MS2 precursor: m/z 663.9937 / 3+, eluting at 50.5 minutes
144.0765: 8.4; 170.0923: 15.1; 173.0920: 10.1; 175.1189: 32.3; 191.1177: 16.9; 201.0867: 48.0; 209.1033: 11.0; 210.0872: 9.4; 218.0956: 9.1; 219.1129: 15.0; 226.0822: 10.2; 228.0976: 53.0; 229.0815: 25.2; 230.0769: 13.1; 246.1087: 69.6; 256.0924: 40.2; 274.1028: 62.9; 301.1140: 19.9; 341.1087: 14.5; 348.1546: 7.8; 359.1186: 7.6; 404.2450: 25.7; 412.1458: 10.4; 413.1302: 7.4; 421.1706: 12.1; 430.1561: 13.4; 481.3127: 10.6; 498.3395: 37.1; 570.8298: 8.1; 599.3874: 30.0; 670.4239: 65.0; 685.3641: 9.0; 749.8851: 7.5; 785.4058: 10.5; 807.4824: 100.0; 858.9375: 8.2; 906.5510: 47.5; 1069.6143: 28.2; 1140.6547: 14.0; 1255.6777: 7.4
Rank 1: (cam)-SEFAENDAYVHATPLIR 0.75
Observed mass: 1988.959 Da
Peaks accounted for: internal-AT = 173.0920, y(1) = 175.1189, internal-FA-CO = 191.1177, internal-AE = 201.0867, internal-HA = 209.1033, internal-FA = 219.1129, internal-ND = 230.0769, a(2) = 246.1087, b(2)-H2O = 256.0924, b(2) = 274.1028, internal-NDA = 301.1140, internal-END-H2O = 341.1087, internal-EFA = 348.1546, internal-END = 359.1186, y(7)++ = 404.2450, b(3) = 421.1706, internal-AEND = 430.1561, y(4)-NH3 = 481.3127, y(4) = 498.3395, y(10)++ = 570.8298, y(5) = 599.3874, y(6) = 670.4239, y(12)++ = 685.3641, y(13)++ = 749.8851, y(14)++ = 785.4058, y(7) = 807.4824, y(15)++ = 858.9375, y(8) = 906.5510, y(9) = 1069.6143, y(10) = 1140.6547, y(11) = 1255.6777

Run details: Source species: Escherichia coli. Proteins were subjected to digestion with trypsin. Spectra from Q Exactive, fragmentation method HCD.